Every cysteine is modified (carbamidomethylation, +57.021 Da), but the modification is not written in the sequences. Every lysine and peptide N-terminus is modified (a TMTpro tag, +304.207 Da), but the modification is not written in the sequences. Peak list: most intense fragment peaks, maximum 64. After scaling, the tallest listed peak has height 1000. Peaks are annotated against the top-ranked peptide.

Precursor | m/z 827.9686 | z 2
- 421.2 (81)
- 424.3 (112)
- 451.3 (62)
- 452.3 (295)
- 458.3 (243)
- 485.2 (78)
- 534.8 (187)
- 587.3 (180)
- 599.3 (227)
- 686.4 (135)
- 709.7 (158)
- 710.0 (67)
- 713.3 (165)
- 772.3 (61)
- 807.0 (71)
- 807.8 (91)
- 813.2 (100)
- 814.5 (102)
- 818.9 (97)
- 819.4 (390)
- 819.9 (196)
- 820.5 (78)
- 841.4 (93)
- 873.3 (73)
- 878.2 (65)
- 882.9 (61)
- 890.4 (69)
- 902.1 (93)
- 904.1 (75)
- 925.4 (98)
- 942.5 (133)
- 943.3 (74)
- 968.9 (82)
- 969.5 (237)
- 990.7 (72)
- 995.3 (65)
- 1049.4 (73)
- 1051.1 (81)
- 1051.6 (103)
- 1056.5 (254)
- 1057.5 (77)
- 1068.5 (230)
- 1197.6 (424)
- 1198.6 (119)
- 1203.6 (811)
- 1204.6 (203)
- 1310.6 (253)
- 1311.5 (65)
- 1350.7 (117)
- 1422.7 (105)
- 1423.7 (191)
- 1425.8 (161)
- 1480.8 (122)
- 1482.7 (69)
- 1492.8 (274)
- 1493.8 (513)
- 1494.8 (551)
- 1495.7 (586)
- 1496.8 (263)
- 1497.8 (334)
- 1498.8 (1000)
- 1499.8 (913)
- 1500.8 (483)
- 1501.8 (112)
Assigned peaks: 1203.6 -> y10; 1197.6 -> b7; 819.4 -> p-H2O++; 452.3 -> b1; 1056.5 -> y9; 1310.6 -> b8; 458.3 -> y4; 969.5 -> b5; 1068.5 -> b6; 599.3 -> b2; 1204.6 -> y10 M+1; 1423.7 -> b9; 587.3 -> y5; 713.3 -> b3; 686.4 -> y6; 942.5 -> y8; 1480.8 -> b10; 1198.6 -> b7 M+1; 424.3 -> a1; 814.5 -> y7; 841.4 -> b4; 1057.5 -> y9 M+1; 1311.5 -> b8 M+1
Shortlist: {"FFNQQVEILGR": "99%"}
Chemical formula: C70[13C]7H120N18[15N]2O20
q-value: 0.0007
Protein match: Zona pellucida binding protein (ZPBP, A0A5F7Z7R6)
Location: 288-298
Protein's organism: Macaca mulatta

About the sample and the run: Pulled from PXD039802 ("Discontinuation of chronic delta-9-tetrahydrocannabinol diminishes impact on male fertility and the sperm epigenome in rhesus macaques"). Sample source (organism): Macaca mulatta. The sample: run type: fraction series; material: seminal fluid; mixed conditions: pre-THC, moderate THC, heavy THC and post-discontinuation samples plus pooled reference. Peptides were generated by digestion with trypsin. MS instrument: Orbitrap Fusion. Low-resolution MS/MS; allow 0.5 m/z on fragment masses.